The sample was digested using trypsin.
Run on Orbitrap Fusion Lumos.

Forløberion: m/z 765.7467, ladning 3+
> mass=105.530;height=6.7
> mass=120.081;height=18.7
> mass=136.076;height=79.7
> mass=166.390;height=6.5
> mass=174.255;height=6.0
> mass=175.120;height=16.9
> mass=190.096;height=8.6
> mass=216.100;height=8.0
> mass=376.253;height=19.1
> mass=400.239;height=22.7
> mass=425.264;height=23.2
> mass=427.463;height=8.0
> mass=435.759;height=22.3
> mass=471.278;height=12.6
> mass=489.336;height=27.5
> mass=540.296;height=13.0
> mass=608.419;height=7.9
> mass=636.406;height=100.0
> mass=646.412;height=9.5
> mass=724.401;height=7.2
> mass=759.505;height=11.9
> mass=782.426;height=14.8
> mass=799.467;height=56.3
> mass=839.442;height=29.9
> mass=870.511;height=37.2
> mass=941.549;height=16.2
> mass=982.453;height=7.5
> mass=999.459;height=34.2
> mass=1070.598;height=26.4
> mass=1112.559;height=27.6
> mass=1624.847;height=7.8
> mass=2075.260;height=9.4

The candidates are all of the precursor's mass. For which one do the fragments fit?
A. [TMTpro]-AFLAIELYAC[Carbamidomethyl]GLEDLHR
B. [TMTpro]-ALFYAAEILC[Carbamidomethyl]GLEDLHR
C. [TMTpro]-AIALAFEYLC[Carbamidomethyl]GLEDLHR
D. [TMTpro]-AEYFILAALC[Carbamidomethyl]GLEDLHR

The answer is B, [TMTpro]-ALFYAAEILC[Carbamidomethyl]GLEDLHR. Ion matches (b and y): 8 for A, 14 for B, 9 for C and 8 for D.

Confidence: near certain
Fragment matches: y1 at 175.120; y3 at 425.264; y4 at 540.296; y6 at 782.426; y7 at 839.442; y8 at 999.459; y9 at 1112.559; b1 at 376.253; b2 at 489.336; b3 at 636.406; b4 at 799.467; b5 at 870.511; b6 at 941.549; b7 at 1070.598; y8-NH3 at 982.453; a3 at 608.419; immonium F at 120.081; immonium Y at 136.076